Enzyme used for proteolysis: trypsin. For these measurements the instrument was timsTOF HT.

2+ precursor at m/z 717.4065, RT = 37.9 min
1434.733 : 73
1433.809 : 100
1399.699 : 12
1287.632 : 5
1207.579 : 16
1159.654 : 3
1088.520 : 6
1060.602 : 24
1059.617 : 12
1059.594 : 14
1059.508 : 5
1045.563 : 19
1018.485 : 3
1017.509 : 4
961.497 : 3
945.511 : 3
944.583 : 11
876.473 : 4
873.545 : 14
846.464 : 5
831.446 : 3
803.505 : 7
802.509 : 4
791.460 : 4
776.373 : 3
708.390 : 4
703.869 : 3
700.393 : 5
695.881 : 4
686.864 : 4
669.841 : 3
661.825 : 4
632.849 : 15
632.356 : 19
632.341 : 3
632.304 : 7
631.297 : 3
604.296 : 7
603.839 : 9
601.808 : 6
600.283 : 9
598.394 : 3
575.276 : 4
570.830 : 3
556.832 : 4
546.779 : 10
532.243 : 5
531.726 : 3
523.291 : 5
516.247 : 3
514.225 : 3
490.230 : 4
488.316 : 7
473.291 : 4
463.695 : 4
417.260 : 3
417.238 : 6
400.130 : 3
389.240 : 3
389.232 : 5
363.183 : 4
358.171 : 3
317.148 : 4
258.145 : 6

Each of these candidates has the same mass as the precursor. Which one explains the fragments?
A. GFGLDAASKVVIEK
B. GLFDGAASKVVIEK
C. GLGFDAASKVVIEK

Candidate C. Matched b and y ions stand at 10 for A, 10 for B and 12 for C.

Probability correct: 99%
What each peak is: 258.145 -> y2-H2O, 389.240 -> y3, 488.316 -> y4, 490.230 -> b5, 523.291 -> b11++, 570.830 -> b12-H2O++, 603.839 -> y11++, 632.304 -> b7, 632.356 -> y12++, 708.390 -> precursor-H2O++, 802.509 -> y7, 873.545 -> y8, 944.583 -> y9, 1045.563 -> b11, 1059.594 -> y10, 1433.809 -> precursor